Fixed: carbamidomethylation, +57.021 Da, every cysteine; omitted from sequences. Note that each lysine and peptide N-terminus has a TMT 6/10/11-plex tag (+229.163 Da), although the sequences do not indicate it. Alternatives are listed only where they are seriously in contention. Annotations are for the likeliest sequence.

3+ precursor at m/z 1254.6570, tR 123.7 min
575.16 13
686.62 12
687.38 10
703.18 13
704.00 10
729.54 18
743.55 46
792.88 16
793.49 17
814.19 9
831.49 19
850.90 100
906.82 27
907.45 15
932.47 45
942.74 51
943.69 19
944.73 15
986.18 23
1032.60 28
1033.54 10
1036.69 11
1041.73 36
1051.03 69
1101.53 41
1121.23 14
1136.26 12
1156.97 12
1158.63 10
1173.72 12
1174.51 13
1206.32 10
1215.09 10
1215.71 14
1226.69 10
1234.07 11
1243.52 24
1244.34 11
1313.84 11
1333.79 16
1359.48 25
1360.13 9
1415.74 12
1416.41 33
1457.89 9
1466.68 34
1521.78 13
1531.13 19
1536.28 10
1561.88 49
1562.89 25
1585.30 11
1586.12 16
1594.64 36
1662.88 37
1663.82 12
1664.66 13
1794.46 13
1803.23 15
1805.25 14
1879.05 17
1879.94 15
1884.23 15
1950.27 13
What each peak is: 575.16 -> y5 | 831.49 -> y7 +QQ | 932.47 -> y8 +T | 1173.72 -> y10 +QL | 1333.79 -> y11 +C | 1561.88 -> y14 +GGN | 1662.88 -> y15 +T | 1879.05 -> y17 +SE | 743.55 -> b10^2 | 850.90 -> b12^2 +VD | 907.45 -> b13^2 +L | 1884.23 -> b14 +A | 942.74 -> b14^2 | 986.18 -> b15^2 +S | 1051.03 -> b16^2 +E | 1101.53 -> b17^2 +T | 1215.09 -> b20^2 +GGN | 1359.48 -> b22^2 +CQ | 1415.74 -> b23^2 +L | 1466.68 -> b24^2 +T | 1594.64 -> b26^2 +QQ | 1794.46 -> b30^2 | 1041.73 -> b16-18^2 | 1206.32 -> b20-18^2 | 1562.89 -> y14 13C | 1663.82 -> y15 13C | 1879.94 -> y17 13C
Interpretation: VQSMKPGSVIVDLASETGGNCQLTQQGETIR [99%]
Modifications: only the fixed ones
Cleavages seen: 14 of 30
Protein: NAD(P) transhydrogenase, mitochondrial (PAPYR_8461, B0F474)
Organism: Paratrimastix pyriformis
Precursor neutral mass: 3760.949 Da
Cleavage: one end was not made by the enzyme
Residues whose order the peaks leave open: V1-I10, V11-D12, G18-N20, G27-I30

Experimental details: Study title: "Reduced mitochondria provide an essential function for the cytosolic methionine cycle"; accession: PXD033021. Taxonomy: Paratrimastix pyriformis. Digestion was done with trypsin. The instrument was Orbitrap Fusion, and the fragmentation method was CID. MS2 resolution: low (0.5 m/z tolerance).